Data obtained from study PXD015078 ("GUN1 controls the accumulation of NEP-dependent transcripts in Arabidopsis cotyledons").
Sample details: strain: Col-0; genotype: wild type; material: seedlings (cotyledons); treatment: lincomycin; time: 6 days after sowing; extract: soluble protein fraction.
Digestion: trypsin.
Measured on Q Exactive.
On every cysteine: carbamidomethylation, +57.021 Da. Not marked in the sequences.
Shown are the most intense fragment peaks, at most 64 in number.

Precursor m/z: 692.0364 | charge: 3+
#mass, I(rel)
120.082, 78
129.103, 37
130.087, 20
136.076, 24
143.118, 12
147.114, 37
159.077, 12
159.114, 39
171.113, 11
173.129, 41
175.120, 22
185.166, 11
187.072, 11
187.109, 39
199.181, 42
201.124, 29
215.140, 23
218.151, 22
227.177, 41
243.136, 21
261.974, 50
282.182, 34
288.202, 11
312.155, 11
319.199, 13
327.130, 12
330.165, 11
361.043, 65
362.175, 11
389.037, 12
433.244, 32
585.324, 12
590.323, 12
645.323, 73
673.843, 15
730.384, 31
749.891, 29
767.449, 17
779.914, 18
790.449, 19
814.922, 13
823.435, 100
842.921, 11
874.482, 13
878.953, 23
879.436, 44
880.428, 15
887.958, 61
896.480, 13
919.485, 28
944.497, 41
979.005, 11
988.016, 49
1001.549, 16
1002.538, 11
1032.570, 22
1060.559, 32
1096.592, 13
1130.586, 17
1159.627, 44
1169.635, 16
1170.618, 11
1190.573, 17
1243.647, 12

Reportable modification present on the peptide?
None to report.

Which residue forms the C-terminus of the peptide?
K, that is, lysine.

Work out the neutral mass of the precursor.
Take the m/z, subtract 1.00728, multiply what remains by 3, and you get 2073.087 Da.

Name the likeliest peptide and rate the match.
{"VSLESVIRPVDSFPDNTAK": "99%"}

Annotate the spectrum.
m/z 147.114: y1
m/z 218.151: y2
m/z 319.199: y3
m/z 433.244: y4
m/z 645.323: y6
m/z 1190.573: y11
m/z 673.843: y12(2+)
m/z 730.384: y13(2+)
m/z 779.914: y14(2+)
m/z 823.435: y15(2+)
m/z 887.958: y16(2+)
m/z 944.497: y17(2+)
m/z 988.016: y18(2+)
m/z 187.109: b2
m/z 129.103: y1-18
m/z 130.087: y1-17
m/z 201.124: y2-17
m/z 814.922: y15-17(2+)
m/z 878.953: y16-18(2+)
m/z 979.005: y18-18(2+)
m/z 282.182: b3-18
m/z 159.114: a2
m/z 215.140: internal-LE-28
m/z 243.136: internal-LE
m/z 312.155: internal-PVD
m/z 327.130: internal-PDN
m/z 330.165: internal-SLE
m/z 120.082: immonium F

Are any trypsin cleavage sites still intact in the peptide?
None were missed.

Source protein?
Amine oxidase [copper-containing] zeta, peroxisomal (CuAOzeta, Q8L866), residues 45 to 63.